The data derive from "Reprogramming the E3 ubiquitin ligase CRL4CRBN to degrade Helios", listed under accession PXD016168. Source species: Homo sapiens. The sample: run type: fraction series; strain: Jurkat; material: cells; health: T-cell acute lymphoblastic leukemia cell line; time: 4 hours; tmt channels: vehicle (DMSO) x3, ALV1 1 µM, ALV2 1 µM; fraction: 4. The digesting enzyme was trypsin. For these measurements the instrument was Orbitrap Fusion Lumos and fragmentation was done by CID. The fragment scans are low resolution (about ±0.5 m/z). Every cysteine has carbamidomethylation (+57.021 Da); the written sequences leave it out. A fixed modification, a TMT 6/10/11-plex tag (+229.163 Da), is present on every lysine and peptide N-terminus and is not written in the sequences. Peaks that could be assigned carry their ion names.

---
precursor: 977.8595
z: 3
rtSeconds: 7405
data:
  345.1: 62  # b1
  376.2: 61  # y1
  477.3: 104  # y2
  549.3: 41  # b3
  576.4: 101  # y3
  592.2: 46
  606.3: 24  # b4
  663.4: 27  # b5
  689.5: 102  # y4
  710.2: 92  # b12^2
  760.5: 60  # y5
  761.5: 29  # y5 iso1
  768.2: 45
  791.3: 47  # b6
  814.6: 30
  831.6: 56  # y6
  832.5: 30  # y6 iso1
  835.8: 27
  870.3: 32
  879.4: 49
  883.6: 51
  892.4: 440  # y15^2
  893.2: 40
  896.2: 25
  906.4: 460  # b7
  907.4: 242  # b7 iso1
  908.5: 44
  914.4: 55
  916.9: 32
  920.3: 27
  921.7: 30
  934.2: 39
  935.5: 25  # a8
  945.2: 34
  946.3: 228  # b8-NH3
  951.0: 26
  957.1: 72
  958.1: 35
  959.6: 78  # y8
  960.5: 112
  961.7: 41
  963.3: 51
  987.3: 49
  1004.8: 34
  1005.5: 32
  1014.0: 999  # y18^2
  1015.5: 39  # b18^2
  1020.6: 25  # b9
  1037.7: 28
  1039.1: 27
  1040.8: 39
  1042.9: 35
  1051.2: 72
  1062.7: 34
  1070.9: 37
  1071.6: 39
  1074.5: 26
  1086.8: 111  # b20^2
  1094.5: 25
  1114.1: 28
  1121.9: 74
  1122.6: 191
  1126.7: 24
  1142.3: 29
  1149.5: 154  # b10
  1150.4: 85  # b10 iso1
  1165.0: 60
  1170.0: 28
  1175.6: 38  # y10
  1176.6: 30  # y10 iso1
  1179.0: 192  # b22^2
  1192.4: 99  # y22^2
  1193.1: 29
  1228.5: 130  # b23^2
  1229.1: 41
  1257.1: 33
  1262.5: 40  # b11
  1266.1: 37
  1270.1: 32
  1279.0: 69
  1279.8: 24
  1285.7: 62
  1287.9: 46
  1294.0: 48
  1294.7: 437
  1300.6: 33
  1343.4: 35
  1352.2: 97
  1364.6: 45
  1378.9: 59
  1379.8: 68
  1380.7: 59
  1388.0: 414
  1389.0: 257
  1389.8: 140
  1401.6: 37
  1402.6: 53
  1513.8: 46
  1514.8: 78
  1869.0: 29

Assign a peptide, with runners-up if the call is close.
DGFGGQDGGELRPLQSEGAAALVTK
How sure: 99%

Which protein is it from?
Prolyl hydroxylase EGLN2 (EGLN2, Q96KS0), residues 78 to 102.

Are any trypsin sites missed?
Missed sites: 0.